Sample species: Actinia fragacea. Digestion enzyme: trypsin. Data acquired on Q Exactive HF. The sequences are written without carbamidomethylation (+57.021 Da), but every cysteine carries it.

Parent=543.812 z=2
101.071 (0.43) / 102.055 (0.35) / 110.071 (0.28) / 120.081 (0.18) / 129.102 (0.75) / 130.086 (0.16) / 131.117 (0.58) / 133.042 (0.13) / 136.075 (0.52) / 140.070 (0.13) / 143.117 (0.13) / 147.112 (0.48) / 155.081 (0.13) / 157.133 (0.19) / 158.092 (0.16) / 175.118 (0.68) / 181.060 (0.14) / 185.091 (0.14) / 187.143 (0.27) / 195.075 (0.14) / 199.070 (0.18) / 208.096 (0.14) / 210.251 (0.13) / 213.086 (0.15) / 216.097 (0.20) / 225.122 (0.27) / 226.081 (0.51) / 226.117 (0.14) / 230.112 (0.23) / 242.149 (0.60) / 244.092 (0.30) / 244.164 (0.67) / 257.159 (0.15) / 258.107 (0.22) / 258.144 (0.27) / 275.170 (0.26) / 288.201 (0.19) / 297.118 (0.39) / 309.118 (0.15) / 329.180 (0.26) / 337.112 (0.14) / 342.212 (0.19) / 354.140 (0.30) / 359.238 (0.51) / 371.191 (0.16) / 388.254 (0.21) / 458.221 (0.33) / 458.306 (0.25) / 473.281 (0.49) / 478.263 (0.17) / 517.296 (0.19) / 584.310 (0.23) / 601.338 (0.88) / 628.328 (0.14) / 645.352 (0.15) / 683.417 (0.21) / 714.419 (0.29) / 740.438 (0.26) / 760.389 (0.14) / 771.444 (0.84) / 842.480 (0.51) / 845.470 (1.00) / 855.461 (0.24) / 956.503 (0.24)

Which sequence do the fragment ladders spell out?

The precursor has m/z 543.812 and charge 2+, which gives a neutral mass of 1085.609 Da.

Start at 19.018 (water plus a proton) and follow the y series from the C-terminus:
y1 147.112: +128.094 = K
y2 275.170: +128.058 = Q
y3 388.254: +113.084 = L/I
y4 517.296: +129.042 = E
y5 645.352: +128.056 = Q
y7 845.470: +200.118 = a gap (could be L/I + S, or T + V, in either order)
Taking the last y ion from MH+ leaves 241.15 = a gap (could be L/I + Q, in either order)

Starting from a proton (1.007), the b series reads from the N-terminus:
b2 242.149: +241.142 = a gap (could be L/I + Q, in either order)
b3 329.180: +87.031 = S

Joining the ladders at b 329.180 and y 645.352: 113.09 = L/I

That gives (241.142 Da)SLQELQK; these steps do not settle the rest. Read L as L or I.

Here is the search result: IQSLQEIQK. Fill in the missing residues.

- IQ: calculated 241.143, observed 241.142
The peptide's calculated mass is 1085.608 Da.

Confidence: high
Ion assignments:
- 101.07: imm(Q)
- 102.06: imm(E)
- 129.10: y1-H2O
- 130.09: y1-NH3
- 147.11: y1
- 225.12: b2-NH3
- 242.15: b2
- 257.16: y2-H2O
- 258.14: y2-NH3
- 275.17: y2
- 329.18: b3
- 371.19: int. LQE
- 388.25: y3
- 458.22: int. SLQE
- 478.26: y8-H2O(2+)
- 517.30: y4
- 628.33: y5-NH3
- 645.35: y5
- 845.47: y7
- 956.50: y8-NH3